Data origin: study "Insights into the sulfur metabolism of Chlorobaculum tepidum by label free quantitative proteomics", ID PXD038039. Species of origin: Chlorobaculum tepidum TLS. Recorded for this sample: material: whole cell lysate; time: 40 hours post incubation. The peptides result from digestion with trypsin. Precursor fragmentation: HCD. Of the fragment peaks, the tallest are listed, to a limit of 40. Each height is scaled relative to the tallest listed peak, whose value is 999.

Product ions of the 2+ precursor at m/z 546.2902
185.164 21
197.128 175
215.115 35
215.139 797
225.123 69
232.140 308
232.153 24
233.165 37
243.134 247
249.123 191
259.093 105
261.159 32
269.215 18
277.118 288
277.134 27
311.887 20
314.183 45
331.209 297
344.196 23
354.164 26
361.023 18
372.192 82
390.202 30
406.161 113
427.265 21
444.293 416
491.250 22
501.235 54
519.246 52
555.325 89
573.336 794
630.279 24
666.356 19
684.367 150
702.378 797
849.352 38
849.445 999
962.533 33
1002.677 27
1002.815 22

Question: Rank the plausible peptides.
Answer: ELFEEIVGR
Match confidence: firm
Competing matches: none

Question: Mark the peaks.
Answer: 215.115 y2-NH3 | 215.139 a2 | 225.123 b2-H2O | 232.140 y2 | 233.165 internal-LF-CO | 243.134 b2 | 249.123 internal-FE-CO | 259.093 internal-EE | 261.159 internal-LF | 277.118 internal-FE | 314.183 y3-NH3 | 331.209 y3 | 372.192 b3-H2O | 390.202 b3 | 406.161 internal-FEE | 427.265 y4-NH3 | 444.293 y4 | 491.250 a4 | 501.235 b4-H2O | 519.246 b4 | 555.325 y5-H2O | 573.336 y5 | 630.279 b5-H2O | 684.367 y6-H2O | 702.378 y6 | 849.445 y7 | 962.533 y8

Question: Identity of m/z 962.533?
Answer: It is y8 at m/z 962.533: the last 8 residues (LFEEIVGR), charge 1+.

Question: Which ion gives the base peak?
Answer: At m/z 849.445: y7, corresponding to the last 7 residues (FEEIVGR), charge 1+.